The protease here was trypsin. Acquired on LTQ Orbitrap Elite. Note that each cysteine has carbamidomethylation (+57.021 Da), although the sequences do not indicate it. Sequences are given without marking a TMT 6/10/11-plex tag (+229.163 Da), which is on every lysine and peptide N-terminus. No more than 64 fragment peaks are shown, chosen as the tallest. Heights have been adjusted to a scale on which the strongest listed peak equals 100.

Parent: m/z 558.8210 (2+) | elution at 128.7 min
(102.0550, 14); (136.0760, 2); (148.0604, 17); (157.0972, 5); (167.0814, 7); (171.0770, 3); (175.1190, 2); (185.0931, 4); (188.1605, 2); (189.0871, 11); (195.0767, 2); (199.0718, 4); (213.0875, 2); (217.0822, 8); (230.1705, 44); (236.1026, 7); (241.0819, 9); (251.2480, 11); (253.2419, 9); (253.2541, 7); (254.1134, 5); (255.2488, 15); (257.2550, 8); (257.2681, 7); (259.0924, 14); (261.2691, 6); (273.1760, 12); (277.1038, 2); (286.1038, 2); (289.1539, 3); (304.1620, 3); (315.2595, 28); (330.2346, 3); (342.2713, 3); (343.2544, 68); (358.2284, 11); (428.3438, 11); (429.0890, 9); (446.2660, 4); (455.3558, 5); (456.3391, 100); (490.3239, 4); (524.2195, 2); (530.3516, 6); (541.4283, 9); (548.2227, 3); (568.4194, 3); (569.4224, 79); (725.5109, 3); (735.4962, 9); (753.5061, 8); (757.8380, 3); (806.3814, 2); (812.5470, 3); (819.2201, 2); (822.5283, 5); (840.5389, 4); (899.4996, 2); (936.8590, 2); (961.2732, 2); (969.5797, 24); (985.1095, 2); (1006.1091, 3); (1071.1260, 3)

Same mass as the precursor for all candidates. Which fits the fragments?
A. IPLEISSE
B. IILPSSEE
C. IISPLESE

The answer is B.

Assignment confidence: 0.99
Ion assignments: Imm-E (102.0550) | y(1) (148.0604) | internal PS-CO (157.0972) | internal PS-H2O (167.0814) | internal PS (185.0931) | internal SE-CO (189.0871) | internal SE-H2O (199.0718) | internal SE (217.0822) | whole tag (230.1705) | y(2)-H2O (259.0924) | y(2) (277.1038) | a(1) (315.2595) | b(1) (343.2544) | a(2) (428.3438) | b(2) (456.3391) | a(3) (541.4283) | y(5) (548.2227) | b(3) (569.4224) | a(5) (725.5109) | b(5)-H2O (735.4962) | b(5) (753.5061) | a(6) (812.5470) | b(6)-H2O (822.5283) | b(6) (840.5389) | b(7) (969.5797)